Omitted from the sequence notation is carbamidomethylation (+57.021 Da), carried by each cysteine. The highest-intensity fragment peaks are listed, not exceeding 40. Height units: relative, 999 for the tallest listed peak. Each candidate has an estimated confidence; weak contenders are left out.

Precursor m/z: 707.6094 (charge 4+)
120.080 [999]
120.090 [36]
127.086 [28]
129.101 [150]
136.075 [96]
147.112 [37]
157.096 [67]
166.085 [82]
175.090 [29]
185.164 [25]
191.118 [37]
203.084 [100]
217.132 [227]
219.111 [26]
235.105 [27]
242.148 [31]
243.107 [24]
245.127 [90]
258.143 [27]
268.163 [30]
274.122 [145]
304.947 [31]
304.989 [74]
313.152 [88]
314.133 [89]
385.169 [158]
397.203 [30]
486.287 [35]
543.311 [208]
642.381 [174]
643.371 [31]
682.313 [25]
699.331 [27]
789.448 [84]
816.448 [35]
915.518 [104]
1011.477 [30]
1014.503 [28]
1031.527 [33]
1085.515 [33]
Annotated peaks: immonium F (120.080), a2 (129.101), y1 (147.112), b2 (157.096), internal FP-CO (217.132), internal NQ (243.107), internal FP (245.127), y2-H2O (258.143), internal GPL (268.163), y4 (486.287), y5 (543.311), y6 (642.381), y7 (789.448), b18-NH3^2 (1011.477)
Ranking:
- GVFPFPEVSQHELSEINQFVGPLEK (prob. 90%)
PTMs: none
Elemental formula: C131H195N31O39
Precursor mass error: -5.1 ppm
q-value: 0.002
Protein match: Complex I assembly factor ACAD9, mitochondrial (Acad9, Q8JZN5)

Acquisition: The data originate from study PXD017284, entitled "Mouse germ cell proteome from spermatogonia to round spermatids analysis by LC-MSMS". Sample: Mus musculus. Sample conditions: material: male germ cells; fraction: fraction 3. The proteins had been digested by trypsin. Setup: Q Exactive HF, HCD.